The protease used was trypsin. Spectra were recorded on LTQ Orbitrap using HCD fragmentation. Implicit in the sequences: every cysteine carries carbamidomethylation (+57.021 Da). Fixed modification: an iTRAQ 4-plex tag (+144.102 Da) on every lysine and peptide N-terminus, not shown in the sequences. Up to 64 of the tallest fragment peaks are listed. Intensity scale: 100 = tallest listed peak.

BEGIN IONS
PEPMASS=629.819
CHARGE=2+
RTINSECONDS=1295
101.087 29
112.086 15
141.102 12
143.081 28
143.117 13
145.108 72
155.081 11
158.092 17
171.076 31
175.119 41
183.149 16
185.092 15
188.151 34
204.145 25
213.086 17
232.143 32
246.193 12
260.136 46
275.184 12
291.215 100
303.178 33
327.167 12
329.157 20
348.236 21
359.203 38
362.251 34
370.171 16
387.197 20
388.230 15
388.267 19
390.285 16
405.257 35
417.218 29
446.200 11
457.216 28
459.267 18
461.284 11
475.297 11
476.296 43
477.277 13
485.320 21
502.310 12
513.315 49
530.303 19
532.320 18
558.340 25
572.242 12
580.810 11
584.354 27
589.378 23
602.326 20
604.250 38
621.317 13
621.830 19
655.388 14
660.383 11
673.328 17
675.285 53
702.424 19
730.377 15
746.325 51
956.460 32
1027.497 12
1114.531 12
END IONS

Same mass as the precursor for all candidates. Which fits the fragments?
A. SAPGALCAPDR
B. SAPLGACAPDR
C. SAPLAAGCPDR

Answer: C
b and y ions that find a matching peak: 6 for A, 8 for B and 12 for C.

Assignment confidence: 99%
Fragment annotation: {"112.09": "Imm-R-17", "145.11": "whole tag", "158.09": "y1-17", "175.12": "y1", "204.15": "a1", "232.14": "b1", "275.18": "a2", "303.18": "b2", "370.17": "y3-17", "387.20": "y3", "485.32": "a4", "513.32": "b4", "584.35": "b5", "604.25": "y5", "655.39": "b6", "675.29": "y6", "746.33": "y7", "956.46": "y9", "1027.50": "y10"}